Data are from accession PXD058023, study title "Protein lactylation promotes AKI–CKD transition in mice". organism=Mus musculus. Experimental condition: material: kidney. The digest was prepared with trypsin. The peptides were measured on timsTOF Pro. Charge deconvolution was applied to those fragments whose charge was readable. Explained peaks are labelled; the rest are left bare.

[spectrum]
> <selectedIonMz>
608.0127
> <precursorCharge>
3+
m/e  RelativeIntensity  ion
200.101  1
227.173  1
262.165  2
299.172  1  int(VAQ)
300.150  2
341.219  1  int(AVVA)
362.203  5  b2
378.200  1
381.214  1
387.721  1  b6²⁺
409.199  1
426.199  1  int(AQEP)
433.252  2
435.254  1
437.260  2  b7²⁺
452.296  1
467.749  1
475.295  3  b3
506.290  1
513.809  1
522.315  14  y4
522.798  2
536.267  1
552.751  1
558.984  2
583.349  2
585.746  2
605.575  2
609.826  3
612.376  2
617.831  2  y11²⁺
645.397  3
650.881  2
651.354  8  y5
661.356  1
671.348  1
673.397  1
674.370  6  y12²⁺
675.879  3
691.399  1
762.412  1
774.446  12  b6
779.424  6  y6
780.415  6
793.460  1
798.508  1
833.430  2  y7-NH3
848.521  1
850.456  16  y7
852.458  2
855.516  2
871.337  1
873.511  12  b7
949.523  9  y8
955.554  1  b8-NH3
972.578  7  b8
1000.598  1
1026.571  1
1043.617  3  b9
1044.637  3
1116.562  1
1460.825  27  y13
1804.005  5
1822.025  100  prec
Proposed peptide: FK[hydroxyisobutyryl]ILDAVVAQEPLHR (0.50)
Measured neutral mass: 1821.016 Da